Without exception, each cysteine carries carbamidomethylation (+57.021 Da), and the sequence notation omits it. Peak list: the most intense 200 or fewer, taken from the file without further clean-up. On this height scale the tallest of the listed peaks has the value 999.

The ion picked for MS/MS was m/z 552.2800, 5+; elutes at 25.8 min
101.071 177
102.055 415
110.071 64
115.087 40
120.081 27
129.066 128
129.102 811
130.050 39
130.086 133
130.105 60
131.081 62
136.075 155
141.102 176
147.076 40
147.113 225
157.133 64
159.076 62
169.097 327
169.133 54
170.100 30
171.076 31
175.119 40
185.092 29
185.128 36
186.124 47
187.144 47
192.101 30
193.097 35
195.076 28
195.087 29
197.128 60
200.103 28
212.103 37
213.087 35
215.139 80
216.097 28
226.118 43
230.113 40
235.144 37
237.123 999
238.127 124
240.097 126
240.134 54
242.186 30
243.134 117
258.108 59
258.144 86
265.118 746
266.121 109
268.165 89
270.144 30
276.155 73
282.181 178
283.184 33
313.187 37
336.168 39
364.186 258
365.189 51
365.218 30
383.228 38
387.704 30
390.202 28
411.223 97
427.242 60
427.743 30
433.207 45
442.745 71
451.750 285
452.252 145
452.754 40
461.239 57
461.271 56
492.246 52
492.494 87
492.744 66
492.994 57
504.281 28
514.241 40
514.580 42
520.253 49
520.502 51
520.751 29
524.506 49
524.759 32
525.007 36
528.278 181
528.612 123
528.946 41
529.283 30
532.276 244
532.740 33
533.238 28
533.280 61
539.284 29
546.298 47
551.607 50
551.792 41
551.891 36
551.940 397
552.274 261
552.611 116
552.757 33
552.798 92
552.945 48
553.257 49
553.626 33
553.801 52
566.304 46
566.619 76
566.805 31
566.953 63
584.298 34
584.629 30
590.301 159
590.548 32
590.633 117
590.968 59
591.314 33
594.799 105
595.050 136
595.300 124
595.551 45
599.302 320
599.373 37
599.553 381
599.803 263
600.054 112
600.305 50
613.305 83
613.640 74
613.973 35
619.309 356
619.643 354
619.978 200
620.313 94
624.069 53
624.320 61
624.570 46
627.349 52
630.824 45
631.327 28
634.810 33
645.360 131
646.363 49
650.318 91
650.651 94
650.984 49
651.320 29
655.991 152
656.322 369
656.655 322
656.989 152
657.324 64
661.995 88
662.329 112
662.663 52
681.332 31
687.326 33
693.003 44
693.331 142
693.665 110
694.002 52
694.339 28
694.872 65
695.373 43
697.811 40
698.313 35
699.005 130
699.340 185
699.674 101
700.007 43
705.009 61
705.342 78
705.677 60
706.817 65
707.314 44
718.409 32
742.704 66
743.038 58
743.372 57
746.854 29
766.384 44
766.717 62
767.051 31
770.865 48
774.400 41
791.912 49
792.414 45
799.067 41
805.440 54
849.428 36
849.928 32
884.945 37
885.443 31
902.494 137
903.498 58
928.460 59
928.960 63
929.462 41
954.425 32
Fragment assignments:
- 147.11: y_1
- 276.16: y_2
- 461.27: y_4
- 718.41: y_6
- 805.44: y_7
- 902.49: y_8
- 451.75: y_8(2+)
- 566.30: y_11(2+)
- 630.82: y_12(2+)
- 694.87: y_13(2+)
- 791.91: y_15(2+)
- 528.28: y_15(3+)
- 849.43: y_16(2+)
- 566.62: y_16(3+)
- 884.95: y_17(2+)
- 590.30: y_17(3+)
- 662.00: y_19(3+)
- 705.01: y_20(3+)
- 742.70: y_21(3+)
- 265.12: b_2
- 364.19: b_3
- 461.24: b_4
- 532.28: b_5
- 645.36: b_6
- 774.40: b_7
- 129.10: y_1-18
- 130.09: y_1-17
- 258.14: y_2-18
- 442.75: y_8-18(2+)
- 627.35: b_6-18
- 237.12: a_2
- 504.28: a_5
- 129.07: internal-GA
- 131.08: internal-SA-28
- 141.10: internal-PA-28
- 157.13: internal-AL-28
- 159.08: internal-SA
- 169.10: internal-PA
- 169.13: internal-VP-28
- 185.09: internal-PS
- 185.13: internal-AL
- 186.12: internal-GK
- 195.09: internal-GH
- 197.13: internal-VP
- 212.10: internal-TGA-18
- 215.14: internal-LE-28
- 216.10: internal-QS
- 226.12: internal-GAP
- 230.11: internal-TGA
- 240.10: internal-EQ-18
- 243.13: internal-LE
- 258.11: internal-EQ
- 268.17: internal-VPA
- 282.18: internal-PAL
- 313.19: internal-PSK
- 411.22: internal-PALE
- 539.28: internal-PALEQ
- 101.07: imm(Q)
- 102.06: imm(E)
- 110.07: imm(H)
- 136.08: imm(Y)
- 130.11: y_1-18 iso1
- 170.10: internal-PA iso1
- 238.13: a_2 iso1
- 266.12: b_2 iso1
- 283.18: internal-PAL iso1
- 365.19: b_3 iso1
- 452.25: y_8(2+) iso1
- 452.75: y_8(2+) iso2
- 528.61: y_15(3+) iso1
- 528.95: y_15(3+) iso2
- 529.28: y_15(3+) iso3
- 533.28: b_5 iso1
- 566.81: y_11(2+) iso1
- 566.95: y_16(3+) iso1
- 590.63: y_17(3+) iso1
- 590.97: y_17(3+) iso2
- 631.33: y_12(2+) iso1
- 646.36: b_6 iso1
- 662.33: y_19(3+) iso1
- 662.66: y_19(3+) iso2
- 695.37: y_13(2+) iso1
- 705.34: y_20(3+) iso1
- 705.68: y_20(3+) iso2
- 743.04: y_21(3+) iso1
- 743.37: y_21(3+) iso2
- 792.41: y_15(2+) iso1
- 849.93: y_16(2+) iso1
- 885.44: y_17(2+) iso1
- 903.50: y_8 iso1
Putative peptide: TYVPALEQSADGHKETGAPSKEGKEK, 0.99
Modifications: none
Chemical formula: C118H189N33O43
Calculated monoisotopic mass: 2756.3617 Da
Matched intensity: 54%
Protein: RNA-binding protein 10 (RBM10, P98175)
Residues: 614-639
Protein's organism: Homo sapiens
Neutral mass: 2756.364 Da
Stretches of unproven order: T1-Y2, Q8-S9, G12-H13, T16-A18, K21-E22, G23-K24

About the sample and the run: Biological source: Homo sapiens. Conditions of this sample: method: strong cation exchange fractionation; extract: strong cation exchange peptide fraction; fraction: SCX fraction 5. Proteins were subjected to digestion with trypsin. Fragmentation was done with HCD.